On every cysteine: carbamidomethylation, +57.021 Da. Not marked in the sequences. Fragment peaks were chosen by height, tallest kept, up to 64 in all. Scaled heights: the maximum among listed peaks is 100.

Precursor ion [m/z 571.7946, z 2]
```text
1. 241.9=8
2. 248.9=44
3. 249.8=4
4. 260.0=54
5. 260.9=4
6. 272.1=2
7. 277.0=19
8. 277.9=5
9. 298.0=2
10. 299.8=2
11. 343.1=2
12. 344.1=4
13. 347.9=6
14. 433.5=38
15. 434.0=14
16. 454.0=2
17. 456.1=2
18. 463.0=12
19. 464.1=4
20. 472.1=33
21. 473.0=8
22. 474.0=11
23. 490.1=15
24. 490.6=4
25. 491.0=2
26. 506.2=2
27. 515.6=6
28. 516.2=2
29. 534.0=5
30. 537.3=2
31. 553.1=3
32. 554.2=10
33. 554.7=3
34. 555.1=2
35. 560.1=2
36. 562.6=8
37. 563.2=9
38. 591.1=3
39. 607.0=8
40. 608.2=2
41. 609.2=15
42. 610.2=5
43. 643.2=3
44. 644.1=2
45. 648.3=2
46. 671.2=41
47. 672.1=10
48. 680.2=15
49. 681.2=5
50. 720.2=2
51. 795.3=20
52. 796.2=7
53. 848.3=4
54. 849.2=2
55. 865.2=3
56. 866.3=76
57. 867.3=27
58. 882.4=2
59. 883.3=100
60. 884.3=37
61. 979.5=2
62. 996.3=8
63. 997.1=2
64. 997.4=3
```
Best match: YLADAHPDIK (99%)
Formula: C52H79N13O16 | Theoretical neutral mass: 1141.5768 Da | Cleavages seen: 8 of 9 | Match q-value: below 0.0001
Peak assignments: 248.9 [a2], 260.0 [y2], 277.0 [b2], 347.9 [b3], 433.5 [y8^2], 463.0 [b4], 464.1 [b4 isotope], 472.1 [y4], 473.0 [y4 isotope], 490.1 [y9^2], 534.0 [b5], 562.6 [p-H2O^2], 591.1 [y5-H2O], 609.2 [y5], 610.2 [y5 isotope], 643.2 [a6], 671.2 [b6], 672.1 [b6 isotope], 680.2 [y6], 681.2 [y6 isotope], 795.3 [y7], 796.2 [y7 isotope], 848.3 [y8-H2O], 865.2 [b8-H2O], 866.3 [y8], 867.3 [y8 isotope], 883.3 [b8], 884.3 [b8 isotope], 996.3 [b9]

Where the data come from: The specimen is from Rhizobium cf. leguminosarum. The sample: material: whole cell lysate; treatment: sulfoquinovose. Enzymatic digestion was performed using trypsin. The measurements used LTQ Orbitrap Elite as the mass spectrometer and CID for fragmentation. Fragment masses are of low resolution, good to about 0.5 m/z.